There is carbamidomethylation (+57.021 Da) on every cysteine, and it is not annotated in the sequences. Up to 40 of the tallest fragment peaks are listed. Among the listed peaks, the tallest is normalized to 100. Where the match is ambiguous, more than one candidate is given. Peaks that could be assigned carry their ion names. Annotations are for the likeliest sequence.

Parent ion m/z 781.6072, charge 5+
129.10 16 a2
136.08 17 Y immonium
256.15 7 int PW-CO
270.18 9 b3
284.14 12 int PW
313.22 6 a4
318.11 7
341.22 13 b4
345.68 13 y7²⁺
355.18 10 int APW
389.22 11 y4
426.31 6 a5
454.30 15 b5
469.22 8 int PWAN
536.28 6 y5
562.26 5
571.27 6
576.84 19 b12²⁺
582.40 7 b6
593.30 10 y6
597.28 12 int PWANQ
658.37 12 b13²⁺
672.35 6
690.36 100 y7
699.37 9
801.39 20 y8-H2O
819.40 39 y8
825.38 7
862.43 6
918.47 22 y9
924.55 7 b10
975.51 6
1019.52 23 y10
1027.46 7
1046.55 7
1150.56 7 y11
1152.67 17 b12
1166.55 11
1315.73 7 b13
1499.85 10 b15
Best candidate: VGLAIKPGTSVEYLAPWANQIDM(+15.99)ALVMTVEPGFGGQK, 50%; alternatively VGLAIKPGTSVEYLAPWANQIDMALVM(+15.99)TVEPGFGGQK, 40%
Same sequence; the site is what is uncertain.

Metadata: Origin (species): Homo sapiens. The digest was prepared with trypsin. Fragmentation = HCD.